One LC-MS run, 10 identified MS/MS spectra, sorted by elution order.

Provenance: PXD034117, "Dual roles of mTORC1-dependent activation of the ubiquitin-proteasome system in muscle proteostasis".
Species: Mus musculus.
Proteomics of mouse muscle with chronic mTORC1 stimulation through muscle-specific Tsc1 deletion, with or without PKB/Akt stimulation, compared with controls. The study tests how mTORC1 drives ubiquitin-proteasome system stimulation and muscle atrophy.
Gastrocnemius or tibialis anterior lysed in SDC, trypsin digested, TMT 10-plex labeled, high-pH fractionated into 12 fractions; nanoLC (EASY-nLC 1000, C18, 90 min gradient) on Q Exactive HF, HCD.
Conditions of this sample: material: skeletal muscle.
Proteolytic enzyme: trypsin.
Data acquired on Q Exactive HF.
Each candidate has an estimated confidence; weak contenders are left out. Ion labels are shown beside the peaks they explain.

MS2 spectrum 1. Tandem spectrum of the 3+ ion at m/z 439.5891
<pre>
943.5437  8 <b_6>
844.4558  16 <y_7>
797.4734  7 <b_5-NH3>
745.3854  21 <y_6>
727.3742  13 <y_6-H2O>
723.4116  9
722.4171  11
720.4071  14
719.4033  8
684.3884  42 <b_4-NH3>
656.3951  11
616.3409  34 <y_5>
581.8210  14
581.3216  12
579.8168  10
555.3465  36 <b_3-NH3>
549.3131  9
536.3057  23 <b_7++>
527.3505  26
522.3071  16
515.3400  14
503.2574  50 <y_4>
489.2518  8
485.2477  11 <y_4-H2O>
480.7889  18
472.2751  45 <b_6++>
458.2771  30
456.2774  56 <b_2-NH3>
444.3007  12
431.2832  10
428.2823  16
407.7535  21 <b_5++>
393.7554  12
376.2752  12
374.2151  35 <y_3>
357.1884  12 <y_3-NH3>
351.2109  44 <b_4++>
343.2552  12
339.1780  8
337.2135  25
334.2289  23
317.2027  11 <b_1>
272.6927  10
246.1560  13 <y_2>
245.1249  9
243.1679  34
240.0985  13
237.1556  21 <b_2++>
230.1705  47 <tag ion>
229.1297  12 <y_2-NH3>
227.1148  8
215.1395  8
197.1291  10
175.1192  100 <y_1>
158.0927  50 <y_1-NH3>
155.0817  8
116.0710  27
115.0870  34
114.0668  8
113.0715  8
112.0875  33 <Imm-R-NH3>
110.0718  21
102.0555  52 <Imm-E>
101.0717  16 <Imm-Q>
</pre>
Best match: [+229.1629]-SRVEIEQAR
Posterior probability: 0.99
Precursor error: +3.3 ppm; Matched intensity: 61%; Stretches of unproven order: none

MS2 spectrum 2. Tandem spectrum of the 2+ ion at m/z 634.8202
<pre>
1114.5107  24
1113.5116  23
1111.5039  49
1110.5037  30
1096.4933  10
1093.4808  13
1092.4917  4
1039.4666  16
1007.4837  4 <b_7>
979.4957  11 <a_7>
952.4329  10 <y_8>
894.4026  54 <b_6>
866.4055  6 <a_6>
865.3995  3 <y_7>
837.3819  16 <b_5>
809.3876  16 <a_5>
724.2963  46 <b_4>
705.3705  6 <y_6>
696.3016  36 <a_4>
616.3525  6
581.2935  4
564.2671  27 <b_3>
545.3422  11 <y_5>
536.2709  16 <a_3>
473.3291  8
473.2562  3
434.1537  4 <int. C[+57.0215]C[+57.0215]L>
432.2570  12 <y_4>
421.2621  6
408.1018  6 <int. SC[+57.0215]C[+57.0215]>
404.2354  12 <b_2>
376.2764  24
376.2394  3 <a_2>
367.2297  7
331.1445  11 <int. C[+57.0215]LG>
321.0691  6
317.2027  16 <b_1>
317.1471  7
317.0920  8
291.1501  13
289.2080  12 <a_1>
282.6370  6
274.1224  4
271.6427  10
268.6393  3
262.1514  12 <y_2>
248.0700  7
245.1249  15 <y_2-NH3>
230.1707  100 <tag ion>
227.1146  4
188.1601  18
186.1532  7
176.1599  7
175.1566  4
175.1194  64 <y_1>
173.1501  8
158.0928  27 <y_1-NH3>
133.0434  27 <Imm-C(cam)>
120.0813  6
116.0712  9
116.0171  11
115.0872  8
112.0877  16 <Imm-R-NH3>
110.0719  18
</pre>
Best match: [+229.1629]-SSC[+57.0215]C[+57.0215]LGLSR
Posterior probability: 0.99
Precursor error: +3.4 ppm; Matched intensity: 61%; Protein: Unconventional myosin-XVIIIa (Myo18a, Q9JMH9); Stretches of unproven order: none

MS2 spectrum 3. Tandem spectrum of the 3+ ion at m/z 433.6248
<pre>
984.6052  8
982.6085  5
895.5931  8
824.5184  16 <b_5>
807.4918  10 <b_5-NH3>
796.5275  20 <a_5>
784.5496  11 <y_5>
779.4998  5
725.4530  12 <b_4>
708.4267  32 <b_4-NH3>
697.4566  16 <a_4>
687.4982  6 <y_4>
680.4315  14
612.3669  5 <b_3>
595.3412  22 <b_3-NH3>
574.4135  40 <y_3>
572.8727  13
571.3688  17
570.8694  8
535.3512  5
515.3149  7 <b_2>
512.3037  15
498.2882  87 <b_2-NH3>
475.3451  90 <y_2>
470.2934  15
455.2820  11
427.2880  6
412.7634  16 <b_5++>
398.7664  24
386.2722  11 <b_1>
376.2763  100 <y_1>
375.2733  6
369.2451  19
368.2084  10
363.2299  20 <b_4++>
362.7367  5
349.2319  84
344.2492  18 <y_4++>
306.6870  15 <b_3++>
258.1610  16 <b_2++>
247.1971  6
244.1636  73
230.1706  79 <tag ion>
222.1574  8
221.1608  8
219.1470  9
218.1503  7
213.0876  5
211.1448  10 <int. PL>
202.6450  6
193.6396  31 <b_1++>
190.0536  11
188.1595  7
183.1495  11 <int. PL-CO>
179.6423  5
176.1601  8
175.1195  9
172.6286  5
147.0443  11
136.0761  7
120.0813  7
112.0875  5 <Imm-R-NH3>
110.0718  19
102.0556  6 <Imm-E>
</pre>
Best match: [+229.1629]-REPLVVK[+229.1629]
Posterior probability: 0.99
Precursor error: +2.9 ppm; Matched intensity: 59%; Protein: Obscurin (Obscn, A2AAJ9); Stretches of unproven order: none

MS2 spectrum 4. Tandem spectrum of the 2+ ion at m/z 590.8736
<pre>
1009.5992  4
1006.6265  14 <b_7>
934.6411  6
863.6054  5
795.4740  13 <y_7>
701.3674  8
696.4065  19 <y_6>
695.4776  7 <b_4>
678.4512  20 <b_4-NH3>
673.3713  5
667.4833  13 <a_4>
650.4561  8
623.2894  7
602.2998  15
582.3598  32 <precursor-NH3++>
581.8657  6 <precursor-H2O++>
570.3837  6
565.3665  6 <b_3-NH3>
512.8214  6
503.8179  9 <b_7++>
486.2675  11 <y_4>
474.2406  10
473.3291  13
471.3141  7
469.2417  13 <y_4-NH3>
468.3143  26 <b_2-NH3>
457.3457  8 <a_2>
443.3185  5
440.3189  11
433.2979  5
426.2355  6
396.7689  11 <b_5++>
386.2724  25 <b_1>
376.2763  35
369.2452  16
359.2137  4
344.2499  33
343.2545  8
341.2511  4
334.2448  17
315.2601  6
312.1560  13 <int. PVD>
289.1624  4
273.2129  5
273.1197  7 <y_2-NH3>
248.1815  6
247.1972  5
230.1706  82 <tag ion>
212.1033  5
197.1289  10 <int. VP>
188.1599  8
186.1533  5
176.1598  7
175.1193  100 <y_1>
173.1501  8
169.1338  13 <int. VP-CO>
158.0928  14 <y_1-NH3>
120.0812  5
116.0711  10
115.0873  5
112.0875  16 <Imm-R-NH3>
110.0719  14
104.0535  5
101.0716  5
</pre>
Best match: [+229.1629]-RVPIPVDR
Posterior probability: 0.95
Precursor error: +3.0 ppm; Matched intensity: 58%; Protein: Glycerol-3-phosphate dehydrogenase, mitochondrial (Gpd2, Q64521); Stretches of unproven order: P3-I4, V6-D7

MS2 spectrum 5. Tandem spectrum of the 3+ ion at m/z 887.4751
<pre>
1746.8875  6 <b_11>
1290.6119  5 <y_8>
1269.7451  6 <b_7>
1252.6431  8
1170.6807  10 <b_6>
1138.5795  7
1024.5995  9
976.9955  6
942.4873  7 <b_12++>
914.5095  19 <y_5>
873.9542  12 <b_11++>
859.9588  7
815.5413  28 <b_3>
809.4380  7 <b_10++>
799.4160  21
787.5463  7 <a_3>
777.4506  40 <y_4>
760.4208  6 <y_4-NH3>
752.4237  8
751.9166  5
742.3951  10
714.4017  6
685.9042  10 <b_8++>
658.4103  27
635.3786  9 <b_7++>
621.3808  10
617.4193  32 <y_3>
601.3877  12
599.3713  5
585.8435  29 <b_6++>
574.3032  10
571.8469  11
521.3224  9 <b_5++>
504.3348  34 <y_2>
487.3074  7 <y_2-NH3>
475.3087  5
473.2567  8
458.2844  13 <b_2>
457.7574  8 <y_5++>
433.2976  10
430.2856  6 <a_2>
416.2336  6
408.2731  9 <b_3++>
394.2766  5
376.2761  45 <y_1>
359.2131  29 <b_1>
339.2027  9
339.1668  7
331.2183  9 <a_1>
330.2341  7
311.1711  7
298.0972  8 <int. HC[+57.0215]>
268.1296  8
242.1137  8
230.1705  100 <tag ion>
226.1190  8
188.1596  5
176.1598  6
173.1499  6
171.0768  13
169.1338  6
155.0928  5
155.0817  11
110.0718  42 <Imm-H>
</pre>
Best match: [+229.1629]-EVK[+229.1629]PEEVTC[+57.0215]SEHC[+57.0215]LQK[+229.1629]
Posterior probability: 0.99
Precursor error: +4.4 ppm; Matched intensity: 65%; Protein: Mitochondrial import inner membrane translocase subunit Tim9 (Timm9, Q9WV98); Stretches of unproven order: P4-E5, C9-S10

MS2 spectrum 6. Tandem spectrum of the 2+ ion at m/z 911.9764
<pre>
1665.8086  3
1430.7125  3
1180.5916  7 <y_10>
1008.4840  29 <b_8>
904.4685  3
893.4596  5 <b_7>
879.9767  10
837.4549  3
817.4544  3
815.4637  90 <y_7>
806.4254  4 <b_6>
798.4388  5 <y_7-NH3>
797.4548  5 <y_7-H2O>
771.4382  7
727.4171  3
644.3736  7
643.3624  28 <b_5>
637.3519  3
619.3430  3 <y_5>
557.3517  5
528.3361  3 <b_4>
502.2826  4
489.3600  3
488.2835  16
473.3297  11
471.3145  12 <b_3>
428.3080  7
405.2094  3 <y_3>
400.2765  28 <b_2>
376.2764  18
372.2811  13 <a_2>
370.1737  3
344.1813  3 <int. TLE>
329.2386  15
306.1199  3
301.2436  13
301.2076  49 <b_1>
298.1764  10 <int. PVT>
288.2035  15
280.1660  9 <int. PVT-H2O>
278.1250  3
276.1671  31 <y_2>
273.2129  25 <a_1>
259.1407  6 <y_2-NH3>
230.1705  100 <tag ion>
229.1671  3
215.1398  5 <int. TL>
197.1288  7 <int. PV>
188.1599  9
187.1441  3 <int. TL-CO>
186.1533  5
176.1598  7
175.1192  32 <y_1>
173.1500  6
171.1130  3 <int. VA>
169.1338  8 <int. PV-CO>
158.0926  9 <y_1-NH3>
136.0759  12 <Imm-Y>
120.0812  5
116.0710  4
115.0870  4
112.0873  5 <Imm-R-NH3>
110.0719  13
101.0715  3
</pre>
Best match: [+229.1629]-AVAGDYSDPVTLETR
Posterior probability: 0.99
Precursor error: +3.9 ppm; Matched intensity: 71%; Protein: FSD1-like protein (Fsd1l, Q8BYN5); Stretches of unproven order: P9-V10, T11-L12

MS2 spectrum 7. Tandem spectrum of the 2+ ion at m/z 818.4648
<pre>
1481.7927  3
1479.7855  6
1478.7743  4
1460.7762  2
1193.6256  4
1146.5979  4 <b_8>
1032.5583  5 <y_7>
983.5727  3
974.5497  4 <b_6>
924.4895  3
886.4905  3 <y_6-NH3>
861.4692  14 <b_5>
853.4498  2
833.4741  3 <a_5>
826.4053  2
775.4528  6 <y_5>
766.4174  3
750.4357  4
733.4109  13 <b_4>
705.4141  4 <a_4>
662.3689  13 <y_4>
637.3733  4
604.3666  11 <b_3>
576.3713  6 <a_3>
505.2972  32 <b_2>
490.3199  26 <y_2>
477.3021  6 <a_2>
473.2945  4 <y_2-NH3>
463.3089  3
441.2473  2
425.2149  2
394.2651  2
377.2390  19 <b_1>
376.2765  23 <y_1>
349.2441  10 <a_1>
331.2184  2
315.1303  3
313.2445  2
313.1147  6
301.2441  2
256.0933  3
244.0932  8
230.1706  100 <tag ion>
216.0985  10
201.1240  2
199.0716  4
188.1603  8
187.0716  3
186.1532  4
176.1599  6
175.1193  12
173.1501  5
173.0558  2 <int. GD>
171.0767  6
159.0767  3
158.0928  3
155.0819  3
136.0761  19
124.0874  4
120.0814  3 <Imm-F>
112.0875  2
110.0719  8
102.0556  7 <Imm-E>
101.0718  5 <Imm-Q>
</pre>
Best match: [+229.1629]-FQVEQIGDNK[+229.1629]
Posterior probability: 0.99
Precursor error: +7.1 ppm; Matched intensity: 64%; Protein: Dystonin (Dst, Q91ZU6); Stretches of unproven order: G7-D8

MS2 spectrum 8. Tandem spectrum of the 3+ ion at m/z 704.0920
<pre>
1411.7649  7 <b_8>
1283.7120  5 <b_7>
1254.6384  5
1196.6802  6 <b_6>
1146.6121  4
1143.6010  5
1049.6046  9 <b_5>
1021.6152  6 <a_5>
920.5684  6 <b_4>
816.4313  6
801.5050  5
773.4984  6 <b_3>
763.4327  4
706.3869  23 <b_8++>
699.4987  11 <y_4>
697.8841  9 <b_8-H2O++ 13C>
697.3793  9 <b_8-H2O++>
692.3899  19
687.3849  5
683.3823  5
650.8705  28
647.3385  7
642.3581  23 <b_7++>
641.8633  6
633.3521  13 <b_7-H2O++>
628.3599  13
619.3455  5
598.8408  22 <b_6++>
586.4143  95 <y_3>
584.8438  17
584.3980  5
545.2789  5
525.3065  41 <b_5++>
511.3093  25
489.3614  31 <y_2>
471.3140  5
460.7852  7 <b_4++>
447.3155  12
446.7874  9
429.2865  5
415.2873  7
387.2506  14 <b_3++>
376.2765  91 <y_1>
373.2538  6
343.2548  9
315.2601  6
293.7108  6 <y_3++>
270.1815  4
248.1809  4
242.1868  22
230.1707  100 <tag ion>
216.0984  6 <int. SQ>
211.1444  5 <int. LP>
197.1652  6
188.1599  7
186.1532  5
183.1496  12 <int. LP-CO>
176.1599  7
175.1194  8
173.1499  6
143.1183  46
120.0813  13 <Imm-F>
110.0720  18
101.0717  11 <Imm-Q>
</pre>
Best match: [+229.1629]-GK[+229.1629]EFEFSQLPLK[+229.1629]
Posterior probability: 0.99
Precursor error: +4.7 ppm; Matched intensity: 62%; Protein: Signal recognition particle receptor subunit beta (Srprb, P47758); Stretches of unproven order: G1-E3

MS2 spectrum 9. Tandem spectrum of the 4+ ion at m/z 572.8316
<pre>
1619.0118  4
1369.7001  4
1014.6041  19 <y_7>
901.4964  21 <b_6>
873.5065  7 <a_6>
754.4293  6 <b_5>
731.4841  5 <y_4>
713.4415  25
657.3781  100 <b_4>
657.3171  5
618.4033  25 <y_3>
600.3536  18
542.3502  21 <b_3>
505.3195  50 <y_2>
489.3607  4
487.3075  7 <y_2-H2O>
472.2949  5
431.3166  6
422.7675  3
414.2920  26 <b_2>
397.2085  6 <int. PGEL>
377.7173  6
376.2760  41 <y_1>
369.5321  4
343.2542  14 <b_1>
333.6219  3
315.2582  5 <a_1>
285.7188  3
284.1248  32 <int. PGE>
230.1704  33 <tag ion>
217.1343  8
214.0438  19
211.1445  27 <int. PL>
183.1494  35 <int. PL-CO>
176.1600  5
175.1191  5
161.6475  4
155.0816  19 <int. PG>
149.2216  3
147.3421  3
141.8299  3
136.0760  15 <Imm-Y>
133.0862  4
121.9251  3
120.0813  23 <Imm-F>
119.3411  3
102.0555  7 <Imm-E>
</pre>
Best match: [+229.1629]-LAQDPFPLYPGELLEK[+229.1629]
Posterior probability: 0.99
Precursor error: +4.5 ppm; Matched intensity: 78%; Protein: Major vault protein (Mvp, Q9EQK5); Stretches of unproven order: P7-Y9, P10-E12

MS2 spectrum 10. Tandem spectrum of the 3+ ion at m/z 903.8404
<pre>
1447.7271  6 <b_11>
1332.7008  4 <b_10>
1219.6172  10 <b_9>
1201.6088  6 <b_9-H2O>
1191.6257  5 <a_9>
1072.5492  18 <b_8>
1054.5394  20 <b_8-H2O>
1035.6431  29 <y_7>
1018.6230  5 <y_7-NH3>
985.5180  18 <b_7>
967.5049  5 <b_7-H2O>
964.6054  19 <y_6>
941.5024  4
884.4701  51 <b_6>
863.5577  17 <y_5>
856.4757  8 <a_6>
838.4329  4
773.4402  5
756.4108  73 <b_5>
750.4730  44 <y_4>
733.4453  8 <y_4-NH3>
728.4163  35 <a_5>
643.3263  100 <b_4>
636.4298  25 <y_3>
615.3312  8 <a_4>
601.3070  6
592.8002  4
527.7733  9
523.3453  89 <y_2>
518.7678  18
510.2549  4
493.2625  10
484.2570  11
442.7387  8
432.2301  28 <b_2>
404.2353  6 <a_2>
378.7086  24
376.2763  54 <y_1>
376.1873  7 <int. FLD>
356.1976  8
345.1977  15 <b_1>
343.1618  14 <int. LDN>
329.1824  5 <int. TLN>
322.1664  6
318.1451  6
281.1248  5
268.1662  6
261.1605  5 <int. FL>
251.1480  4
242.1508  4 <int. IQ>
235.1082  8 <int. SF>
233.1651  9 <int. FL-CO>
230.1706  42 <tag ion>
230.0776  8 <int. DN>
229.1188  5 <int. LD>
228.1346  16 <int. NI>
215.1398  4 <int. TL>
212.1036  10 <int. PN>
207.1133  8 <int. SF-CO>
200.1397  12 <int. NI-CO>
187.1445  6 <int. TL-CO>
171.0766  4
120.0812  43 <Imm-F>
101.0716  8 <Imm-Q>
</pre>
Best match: [+229.1629]-DSPNIQTSFLDNIATLNIFK[+229.1629]
Posterior probability: 0.99
Precursor error: +7.5 ppm; Matched intensity: 86%; Protein: Titin (Ttn, A2ASS6); Stretches of unproven order: P3-N4, N12-I13